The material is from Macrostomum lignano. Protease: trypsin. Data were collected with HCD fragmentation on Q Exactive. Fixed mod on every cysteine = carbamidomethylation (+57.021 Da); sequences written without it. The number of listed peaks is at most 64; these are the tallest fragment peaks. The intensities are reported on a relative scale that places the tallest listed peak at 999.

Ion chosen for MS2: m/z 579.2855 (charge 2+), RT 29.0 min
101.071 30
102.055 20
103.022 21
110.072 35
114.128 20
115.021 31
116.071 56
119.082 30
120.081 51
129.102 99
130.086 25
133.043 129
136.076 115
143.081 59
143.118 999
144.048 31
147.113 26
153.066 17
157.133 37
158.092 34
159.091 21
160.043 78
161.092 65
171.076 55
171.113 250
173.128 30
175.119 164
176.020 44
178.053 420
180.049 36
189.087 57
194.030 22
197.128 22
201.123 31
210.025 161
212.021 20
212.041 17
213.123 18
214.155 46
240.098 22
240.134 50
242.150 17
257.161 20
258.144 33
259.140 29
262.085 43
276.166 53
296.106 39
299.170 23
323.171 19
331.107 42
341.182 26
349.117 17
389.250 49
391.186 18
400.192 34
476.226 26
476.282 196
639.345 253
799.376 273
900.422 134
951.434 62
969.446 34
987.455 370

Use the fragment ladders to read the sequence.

Precursor m/z = 579.2855, charge = 2+, neutral mass = 1156.556 Da.

y ions: C-terminus first, starting mass water plus a proton (19.018):
y1 175.119: +156.101 = R
y2 276.166: +101.047 = T
y3 389.250: +113.084 = L/I
y4 476.282: +87.032 = S
y5 639.345: +163.063 = Y
y6 799.376: +160.031 = C(+57.02)
y7 900.422: +101.046 = T
y8 987.455: +87.033 = S
Delta (MH+ - last y): 170.11 = a gap consistent with A + V, or G + L/I

b fragments, read from the N-terminus, starting with one proton (1.007):
b2 171.113: +170.106 = a gap consistent with A + V, or G + L/I
b3 258.144: +87.031 = S

From these steps alone: {170.106}STCYSLTR. Read L as L or I.

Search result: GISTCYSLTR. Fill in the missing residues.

170.106: GI, 170.106 by calculation
The peptide's calculated mass is 1156.555 Da.

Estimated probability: 0.99
What each peak is: 175.119 is y1; 276.166 is y2; 389.250 is y3; 476.282 is y4; 639.345 is y5; 799.376 is y6; 400.192 is y6^2; 900.422 is y7; 987.455 is y8; 171.113 is b2; 258.144 is b3; 158.092 is y1-NH3; 259.140 is y2-NH3; 391.186 is y6-H2O^2; 969.446 is y8-H2O; 240.134 is b3-H2O; 341.182 is b4-H2O; 143.118 is a2; 161.092 is internal-ST-CO; 171.076 is internal-ST-H2O; 173.128 is internal-IS-CO; 189.087 is internal-ST; 201.123 is internal-IS; 262.085 is internal-TC; 331.107 is internal-STC-H2O; 349.117 is internal-STC; 133.043 is imm. C(cam); 136.076 is imm. Y